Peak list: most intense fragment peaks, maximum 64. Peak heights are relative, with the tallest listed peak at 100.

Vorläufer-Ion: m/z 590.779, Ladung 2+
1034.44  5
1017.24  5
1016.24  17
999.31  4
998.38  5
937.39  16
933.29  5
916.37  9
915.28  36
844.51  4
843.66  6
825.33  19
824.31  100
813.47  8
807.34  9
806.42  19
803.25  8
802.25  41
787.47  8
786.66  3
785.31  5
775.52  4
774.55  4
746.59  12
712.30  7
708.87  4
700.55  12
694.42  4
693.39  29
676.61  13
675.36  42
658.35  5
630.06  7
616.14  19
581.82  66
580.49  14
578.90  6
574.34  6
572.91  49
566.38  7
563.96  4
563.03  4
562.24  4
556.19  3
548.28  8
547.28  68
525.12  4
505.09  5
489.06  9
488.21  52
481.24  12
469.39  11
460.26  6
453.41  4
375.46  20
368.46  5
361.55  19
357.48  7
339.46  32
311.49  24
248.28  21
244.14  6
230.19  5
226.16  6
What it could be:
1) ENIC[Methylthio]QWLTK (prob. 0.99)
Mods: methylthio (MMTS) blocking on C4
Formula: C51H81N13O15S2
Monoisotopic mass: 1179.5417 Da
Backbone bonds with an ion: 5 of 8
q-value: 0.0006
Precursor neutral mass: 1179.543 Da
Residues the ladder does not order: E1-N2, W6-L7, T8-K9
Peak assignments: y2 = 248.28, y4 = 547.28, y5 = 675.36, y6 = 824.31, y7 = 937.39, y7^2+ = 469.39, b2 = 244.14, b7 = 933.29, y2-H2O = 230.19, y5-NH3 = 658.35, y6-H2O = 806.42, b2-H2O = 226.16, b4-H2O = 488.21, b5-H2O = 616.14, b6-H2O = 802.25, b7-H2O = 915.28, parent-H2O^2+ = 581.82, b4-H2O 13C = 489.06, y4 13C = 548.28, y6 13C = 825.33

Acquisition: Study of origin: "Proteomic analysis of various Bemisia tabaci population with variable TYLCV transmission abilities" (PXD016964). Source organism: Bemisia tabaci. Recorded for this sample: material: whole adult insects; medium: cotton seedlings. Digested with trypsin. MS/MS acquired on LTQ Orbitrap Velos. The fragment scans are low resolution (about ±0.5 m/z).